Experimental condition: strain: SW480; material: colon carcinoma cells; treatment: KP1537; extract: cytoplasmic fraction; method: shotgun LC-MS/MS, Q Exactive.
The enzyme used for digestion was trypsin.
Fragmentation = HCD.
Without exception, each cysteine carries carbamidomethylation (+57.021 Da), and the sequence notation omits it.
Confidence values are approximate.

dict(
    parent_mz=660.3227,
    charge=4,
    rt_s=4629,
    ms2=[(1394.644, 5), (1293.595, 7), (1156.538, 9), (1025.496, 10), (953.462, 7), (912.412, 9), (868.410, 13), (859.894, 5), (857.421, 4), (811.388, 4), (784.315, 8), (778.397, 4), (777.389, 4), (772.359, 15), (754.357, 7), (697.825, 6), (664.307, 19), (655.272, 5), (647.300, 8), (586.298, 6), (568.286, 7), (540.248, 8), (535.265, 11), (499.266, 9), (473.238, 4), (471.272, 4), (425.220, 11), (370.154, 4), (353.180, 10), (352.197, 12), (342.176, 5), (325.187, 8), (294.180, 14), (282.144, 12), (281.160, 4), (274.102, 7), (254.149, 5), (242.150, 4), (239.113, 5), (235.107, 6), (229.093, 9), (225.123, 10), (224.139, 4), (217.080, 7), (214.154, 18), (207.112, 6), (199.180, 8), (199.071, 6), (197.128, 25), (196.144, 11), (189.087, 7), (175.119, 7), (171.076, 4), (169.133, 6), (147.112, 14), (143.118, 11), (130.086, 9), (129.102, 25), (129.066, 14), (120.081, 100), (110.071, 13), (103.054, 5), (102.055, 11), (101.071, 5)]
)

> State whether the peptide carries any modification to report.
None to report.

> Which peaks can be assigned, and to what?
120.081 imm(F), 129.102 y1-H2O, 214.154 a2, 772.359 b8-H2O, 294.180 y2, 129.066 internal-GA, 147.112 y1, 868.410 y14(2+), 110.071 imm(H), 282.144 b3-NH3, 352.197 b4-H2O, 102.055 imm(E), 425.220 y3, 1025.496 y8, 225.123 b2-NH3, 353.180 b4-NH3, 499.266 b5-H2O, 1156.538 y9, 130.086 y1-NH3, 229.093 internal-NN, 912.412 y7, 784.315 y6, 647.300 y10(2+), 540.248 y4, 274.102 internal-SEG, 953.462 y16(2+), 189.087 internal-SE-CO, 217.080 internal-SE, 1293.595 y10, 586.298 b6-H2O, 697.825 y11(2+), 235.107 internal-FS, 207.112 internal-FS-CO, 199.071 internal-SE-H2O, 859.894 y14-NH3(2+), 101.071 a1, 655.272 y5, 1394.644 y11, 239.113 internal-TH, 342.176 internal-INN, 811.388 y13(2+), 242.150 b2, 224.139 b2-H2O, 281.160 b3-H2O, 370.154 internal-THM

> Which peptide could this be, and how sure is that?
QIGAFSEGINNLTHMLKEDDMFK (prob. 0.99)

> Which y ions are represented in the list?
y1, y2, y3, y4, y5, y6, y7, y8, y9, y10, y11, y13, y14 and y16.